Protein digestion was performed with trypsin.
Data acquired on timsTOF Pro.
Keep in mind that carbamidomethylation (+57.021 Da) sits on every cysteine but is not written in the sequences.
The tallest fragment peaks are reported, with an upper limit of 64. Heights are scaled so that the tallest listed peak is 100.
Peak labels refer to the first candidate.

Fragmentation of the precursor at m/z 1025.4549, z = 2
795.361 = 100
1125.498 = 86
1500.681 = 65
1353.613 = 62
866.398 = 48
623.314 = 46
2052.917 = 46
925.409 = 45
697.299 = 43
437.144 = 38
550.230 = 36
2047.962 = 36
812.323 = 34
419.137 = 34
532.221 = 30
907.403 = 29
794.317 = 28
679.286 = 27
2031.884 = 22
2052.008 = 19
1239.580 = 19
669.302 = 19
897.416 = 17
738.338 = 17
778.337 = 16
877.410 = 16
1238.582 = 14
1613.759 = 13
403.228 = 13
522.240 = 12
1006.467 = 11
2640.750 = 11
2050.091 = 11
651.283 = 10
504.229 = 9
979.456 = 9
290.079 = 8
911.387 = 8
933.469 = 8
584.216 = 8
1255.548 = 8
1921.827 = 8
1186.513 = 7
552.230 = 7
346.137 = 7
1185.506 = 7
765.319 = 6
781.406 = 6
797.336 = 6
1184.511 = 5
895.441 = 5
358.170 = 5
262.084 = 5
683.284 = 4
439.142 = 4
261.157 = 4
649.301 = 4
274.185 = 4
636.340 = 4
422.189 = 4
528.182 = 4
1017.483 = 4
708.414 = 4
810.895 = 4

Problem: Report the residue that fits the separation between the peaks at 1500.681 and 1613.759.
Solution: Gap 113.078: leucine or isoleucine (L/I), residue mass 113.084.

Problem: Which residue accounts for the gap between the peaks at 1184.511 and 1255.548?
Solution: The difference is 71.037, which corresponds to alanine (A), residue mass 71.037.

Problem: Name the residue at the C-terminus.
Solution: Residue: arginine (R).

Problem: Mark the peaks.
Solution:
mz,ion
274.185,y2 +VR
403.228,y3 +E
623.314,y5 +GY
738.338,y6 +D
795.361,y7 +G
866.398,y8 +A
1125.498,y10 +VC
1238.582,y11 +L
1353.613,y12 +D
1500.681,y13 +F
1613.759,y14 +L
290.079,b2 +EC
437.144,b3 +F
550.230,b4 +L
697.299,b5 +F
812.323,b6 +D
925.409,b7 +L
1184.511,b9 +VC
1255.548,b10 +A
778.337,y7-NH3
419.137,b3-H2O
532.221,b4-H2O
679.286,b5-H2O
794.317,b6-H2O
907.403,b7-H2O
1006.467,b8-H2O
262.084,a2
522.240,a4
669.302,a5
897.416,a7
261.157,internal FL
1185.506,b9+i
1186.513,b9+2i
1239.580,y11+i

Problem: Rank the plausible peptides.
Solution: ECFLFDLVCAGDGYEVR (prob. 0.99)

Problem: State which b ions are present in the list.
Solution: b2, b3, b4, b5, b6, b7, b9 and b10.

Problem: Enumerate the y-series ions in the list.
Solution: y2, y3, y5, y6, y7, y8, y10, y11, y12, y13 and y14.

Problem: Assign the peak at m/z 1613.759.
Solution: It is y14 at m/z 1613.759: the last 14 residues (LFDLVCAGDGYEVR), charge 1+.

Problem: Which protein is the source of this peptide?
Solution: Heme-binding protein 1 (soul5, A0A8C1QLN5, Cyprinus carpio), residues 38 to 54; the same sequence is also encoded elsewhere (other genes: 2).